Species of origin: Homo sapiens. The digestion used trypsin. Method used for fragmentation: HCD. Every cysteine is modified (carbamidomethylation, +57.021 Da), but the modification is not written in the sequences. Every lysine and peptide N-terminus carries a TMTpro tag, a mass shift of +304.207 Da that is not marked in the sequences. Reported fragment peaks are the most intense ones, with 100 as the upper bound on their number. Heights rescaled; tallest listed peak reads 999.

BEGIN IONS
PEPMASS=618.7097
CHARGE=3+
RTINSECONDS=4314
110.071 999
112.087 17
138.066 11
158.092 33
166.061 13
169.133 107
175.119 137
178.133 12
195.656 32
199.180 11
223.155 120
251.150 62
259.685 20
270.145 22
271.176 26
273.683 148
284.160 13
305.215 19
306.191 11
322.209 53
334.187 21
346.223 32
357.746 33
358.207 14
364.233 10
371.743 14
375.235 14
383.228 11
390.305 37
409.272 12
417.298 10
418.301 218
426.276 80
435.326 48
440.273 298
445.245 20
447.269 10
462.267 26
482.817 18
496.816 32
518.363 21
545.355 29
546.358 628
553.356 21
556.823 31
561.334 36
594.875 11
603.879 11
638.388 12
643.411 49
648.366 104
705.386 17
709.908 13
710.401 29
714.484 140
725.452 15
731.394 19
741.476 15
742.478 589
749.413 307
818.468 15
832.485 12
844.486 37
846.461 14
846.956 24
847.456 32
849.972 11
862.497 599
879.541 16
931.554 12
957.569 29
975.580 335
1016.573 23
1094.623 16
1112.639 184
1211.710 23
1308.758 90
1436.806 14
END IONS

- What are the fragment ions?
  y1 at 175.12 | y3 at 375.24 | y4 at 462.27 | y5 at 561.33 | y6 at 648.37 | y7 at 749.41 | y8 at 862.50 | y9 at 975.58 | y10 at 1112.64 | y10 2+ at 556.82 | y11 at 1211.71 | y12 at 1308.76 | y13 at 1436.81 | b1 at 418.30 | b2 at 546.36 | b3 at 643.41 | b4 at 742.48 | b5 at 879.54 | b5 2+ at 440.27 | b6 2+ at 496.82 | b7 2+ at 553.36 | b8 2+ at 603.88 | y1-NH3 at 158.09 | y2-NH3 at 271.18 | y3-NH3 at 358.21 | y4-NH3 at 445.25 | y8-H2O at 844.49 | y9-H2O at 957.57 | y10-H2O at 1094.62 | y13-H2O 2+ at 709.91 | y13-NH3 2+ at 710.40 | b4-NH3 at 725.45 | b8-H2O 2+ at 594.88 | b9-H2O 2+ at 638.39 | a1 at 390.31 | a2 at 518.36 | a4 at 714.48 | int. HI-CO at 223.16 | int. HI at 251.15 | int. PVH at 334.19 | int. HIL at 364.23 | int. PVHI at 447.27 | imm H at 110.07 | imm R-NH3 at 112.09 | tag ion at 305.22

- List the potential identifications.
  IQPVHILTSVSSLR (99%)